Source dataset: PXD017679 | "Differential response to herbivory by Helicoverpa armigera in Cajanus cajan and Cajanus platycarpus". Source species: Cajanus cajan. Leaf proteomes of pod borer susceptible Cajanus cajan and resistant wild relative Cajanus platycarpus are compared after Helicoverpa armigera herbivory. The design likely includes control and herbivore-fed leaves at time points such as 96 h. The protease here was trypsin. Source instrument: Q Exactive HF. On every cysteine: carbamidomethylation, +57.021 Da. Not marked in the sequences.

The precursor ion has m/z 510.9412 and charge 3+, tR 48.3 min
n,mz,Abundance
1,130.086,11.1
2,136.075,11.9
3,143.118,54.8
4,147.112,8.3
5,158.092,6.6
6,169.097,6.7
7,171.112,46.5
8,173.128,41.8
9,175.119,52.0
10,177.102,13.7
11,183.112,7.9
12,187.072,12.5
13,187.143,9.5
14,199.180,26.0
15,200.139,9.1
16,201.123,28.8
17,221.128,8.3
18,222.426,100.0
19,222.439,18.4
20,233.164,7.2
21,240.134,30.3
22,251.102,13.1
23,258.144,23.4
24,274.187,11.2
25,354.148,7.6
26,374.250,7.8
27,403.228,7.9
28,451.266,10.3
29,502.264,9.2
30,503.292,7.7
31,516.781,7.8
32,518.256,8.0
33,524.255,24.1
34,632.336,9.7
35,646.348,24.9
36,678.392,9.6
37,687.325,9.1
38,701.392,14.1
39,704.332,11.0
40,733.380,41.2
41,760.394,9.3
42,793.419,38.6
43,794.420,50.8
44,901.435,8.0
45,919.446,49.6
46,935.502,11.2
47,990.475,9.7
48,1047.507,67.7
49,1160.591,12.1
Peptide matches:
#1 AVSLLGAGETEEAKR, 0.99
Mods: none | Elemental formula: C64H111N19O24 | Error: -2.1 ppm | Explained intensity: 54% | Cleavages seen: 11 of 14 | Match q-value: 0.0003 | Protein's organism: Cajanus cajan | Order not shown by the fragments: A1-V2, G8-E9, A13-K14
Assigned peaks: 1047.507 is y10 | 143.118 is a2 | 175.119 is y1 | 919.446 is y8 | 171.112 is b2 | 173.128 is internal SL-CO | 733.380 is y6 | 240.134 is b3-H2O | 201.123 is internal SL | 524.255 is y10^2 | 258.144 is b3 | 187.072 is internal GE | 1160.591 is y11 | 632.336 is y5 | 990.475 is y9 | 200.139 is internal AK | 901.435 is y8-H2O | 183.112 is internal SL-H2O | 374.250 is y3 | 503.292 is y4 | 158.092 is y1-NH3
Likely co-fragmented peptide: LLFKDEVR/2 at m/z 510.30, with 274.187 is y2 | 403.228 is y3 | 518.256 is y4 | 646.348 is y5 | 793.419 is y6